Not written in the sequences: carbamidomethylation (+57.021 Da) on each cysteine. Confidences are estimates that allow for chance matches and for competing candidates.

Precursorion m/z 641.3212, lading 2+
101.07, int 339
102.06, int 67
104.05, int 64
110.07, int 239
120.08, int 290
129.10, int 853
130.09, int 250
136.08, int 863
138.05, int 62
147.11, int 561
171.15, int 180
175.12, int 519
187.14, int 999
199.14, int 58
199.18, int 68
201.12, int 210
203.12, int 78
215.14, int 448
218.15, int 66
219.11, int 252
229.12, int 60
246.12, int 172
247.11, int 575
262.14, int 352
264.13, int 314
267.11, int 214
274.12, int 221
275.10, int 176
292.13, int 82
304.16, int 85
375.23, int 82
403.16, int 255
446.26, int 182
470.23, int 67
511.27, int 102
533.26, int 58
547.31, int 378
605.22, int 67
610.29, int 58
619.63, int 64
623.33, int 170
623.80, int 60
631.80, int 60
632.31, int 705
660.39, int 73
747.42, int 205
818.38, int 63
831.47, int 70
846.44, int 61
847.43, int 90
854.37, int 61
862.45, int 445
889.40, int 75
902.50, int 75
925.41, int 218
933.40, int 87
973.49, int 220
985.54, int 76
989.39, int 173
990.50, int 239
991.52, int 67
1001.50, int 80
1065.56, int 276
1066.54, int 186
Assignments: 147.11 (y1), 262.14 (y2), 375.23 (y3), 446.26 (y4), 547.31 (y5), 660.39 (y6), 747.42 (y7), 862.45 (y8), 990.50 (y9), 292.13 (b2), 129.10 (y1-H2O), 130.09 (y1-NH3), 973.49 (y9-NH3), 274.12 (b2-H2O), 275.10 (b2-NH3), 403.16 (b3-NH3), 605.22 (b5-NH3), 889.40 (b8-H2O), 101.07 (a1), 264.13 (a2), 632.31 (precursor-H2O²⁺), 187.14 (int. LT-CO), 201.12 (int. SL), 215.14 (int. LT), 229.12 (int. ID), 136.08 (imm Y)
First choice: QYQDSLTAIDK (0.99)
Modifications: none
Elemental formula: C55H88N14O21
Monoisotopic mass: 1280.6248 Da
Error: +2.3 ppm
Intensity explained: 62%
Bond coverage: 9 of 10
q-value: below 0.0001
Measured neutral mass: 1280.628 Da
Order taken from the database: Q1-Y2

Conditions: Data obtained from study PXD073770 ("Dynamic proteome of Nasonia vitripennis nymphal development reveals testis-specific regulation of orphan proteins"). Sample organism: Nasonia vitripennis. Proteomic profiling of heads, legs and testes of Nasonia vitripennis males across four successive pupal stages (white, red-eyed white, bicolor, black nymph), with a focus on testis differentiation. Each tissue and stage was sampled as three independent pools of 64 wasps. Cleaved with trypsin. Spectra were acquired on Q Exactive HF.